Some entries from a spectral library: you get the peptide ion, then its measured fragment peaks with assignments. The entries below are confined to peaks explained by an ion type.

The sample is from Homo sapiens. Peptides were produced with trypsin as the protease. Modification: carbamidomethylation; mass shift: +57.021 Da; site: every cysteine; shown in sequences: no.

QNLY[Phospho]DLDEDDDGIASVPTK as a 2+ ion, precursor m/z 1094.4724
345.212/100 [y3+]
531.316/26 [y5+]
582.193/39 [b4-NH3+]
602.363/22 [y6+]
697.223/23 [b5-NH3+]
772.459/18 [y8+]
827.340/28 [b6+]
942.362/21 [b7+]
984.503/14 [y10-H2O+]
1002.516/28 [y10+]
1071.412/20 [b8+]
1085.473/69 [prec-H2O++]
1085.959/37 [prec-NH3++]
1589.710/15 [y15+]
1657.629/12 [b14+]
Confidence: 99%

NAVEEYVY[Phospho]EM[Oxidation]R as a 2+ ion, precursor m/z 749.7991
257.157/5 [a3+]
285.158/6 [b3+]
414.198/14 [b4+]
422.157/5 [int. EEY]
451.201/6 [y3+]
526.214/5 [b5-NH3+]
543.197/10 [y7++]
543.245/19 [b5+]
648.262/5 [y9-H2O++]
657.261/33 [y9++]
657.760/36 [y9++ isotope]
688.296/13 [b6-H2O+]
694.227/82 [y4+]
706.309/22 [b6+]
717.799/5 [prec-CH4SO++]
741.287/5 [prec-NH3++]
787.360/6 [b7-H2O+]
793.297/100 [y5+]
892.366/7 [y6-CH4SO+]
956.362/80 [y6+]
1085.395/43 [y7+]
1150.448/10 [y8-CH4SO+]
1196.442/4 [y8-H2O+]
1214.446/45 [y8+]
1215.444/49 [y8+ isotope]
1313.510/10 [y9+]
1314.506/10 [y9+ isotope]
1314.524/13 [y9+ isotope]
Confidence: 99%

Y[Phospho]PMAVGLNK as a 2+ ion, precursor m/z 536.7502
228.133/8 [int. LN]
261.151/27 [y2+]
313.099/21 [a2+]
341.087/78 [b2+]
415.234/99 [y8++]
431.255/15 [y4+]
444.134/22 [a3+]
472.134/22 [b3+]
530.333/31 [y5+]
543.166/37 [b4+]
601.364/100 [y6+]
642.231/15 [b5+]
732.408/52 [y7+]
829.463/19 [y8+]
Confidence: 99%